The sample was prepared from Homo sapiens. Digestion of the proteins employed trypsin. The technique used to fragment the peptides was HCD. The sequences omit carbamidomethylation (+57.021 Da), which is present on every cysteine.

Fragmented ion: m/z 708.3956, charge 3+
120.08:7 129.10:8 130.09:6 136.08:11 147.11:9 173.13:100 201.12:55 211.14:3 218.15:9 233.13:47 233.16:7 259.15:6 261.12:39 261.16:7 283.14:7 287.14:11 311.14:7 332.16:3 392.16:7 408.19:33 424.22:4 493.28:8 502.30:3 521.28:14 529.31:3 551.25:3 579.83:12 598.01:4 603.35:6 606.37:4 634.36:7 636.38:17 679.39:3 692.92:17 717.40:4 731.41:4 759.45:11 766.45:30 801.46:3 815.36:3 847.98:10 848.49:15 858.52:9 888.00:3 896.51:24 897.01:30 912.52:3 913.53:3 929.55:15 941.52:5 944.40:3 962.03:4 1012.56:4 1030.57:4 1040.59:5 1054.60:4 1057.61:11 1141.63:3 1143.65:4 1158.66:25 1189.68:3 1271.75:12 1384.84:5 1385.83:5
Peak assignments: 147.11 [y1 +K], 218.15 [y2 +A], 502.30 [y5 +GNL], 603.35 [y6 +T], 759.45 [y7 +R], 858.52 [y8 +V], 929.55 [y9 +A], 1057.61 [y10 +Q], 529.31 [y10^2], 1158.66 [y11 +T], 579.83 [y11^2], 1271.75 [y12 +L], 636.38 [y12^2], 1384.84 [y13 +L], 692.92 [y13^2], 766.45 [y14^2 +F], 847.98 [y15^2 +Y], 896.51 [y16^2 +P], 598.01 [y16^3], 962.03 [y17^2 +M], 201.12 [b2 +SL], 332.16 [b3 +M], 129.10 [y1-H2O], 130.09 [y1-NH3], 912.52 [y9-NH3], 1040.59 [y10-NH3], 1141.63 [y11-NH3], 888.00 [y16-NH3^2], 173.13 [a2], 233.13 [internal PY-CO], 233.16 [internal FL-CO], 261.12 [internal PY], 261.16 [internal FL], 283.14 [internal YF-CO], 311.14 [internal YF], 392.16 [internal MPY], 408.19 [internal PYF], 424.22 [internal YFL], 521.28 [internal PYFL], 634.36 [internal PYFLL], 120.08 [Imm-F], 136.08 [Imm-Y], 848.49 [y15^2 M+1], 897.01 [y16^2 M+1], 913.53 [y9-NH3 M+1]
Top candidate: SLMPYFLLTQAVRTGNLAK
Estimated confidence: firm, 99%
Mods: none; Monoisotopic mass: 2122.1609 Da; Mass error: +1.9 ppm; Share of listed intensity explained: 89%; Bonds covered: 15 of 18; Protein match: 26S proteasome non-ATPase regulatory subunit 3 (PSMD3, O43242); Protein's organism: Homo sapiens; Stretches of unproven order: S1-L2, G15-L17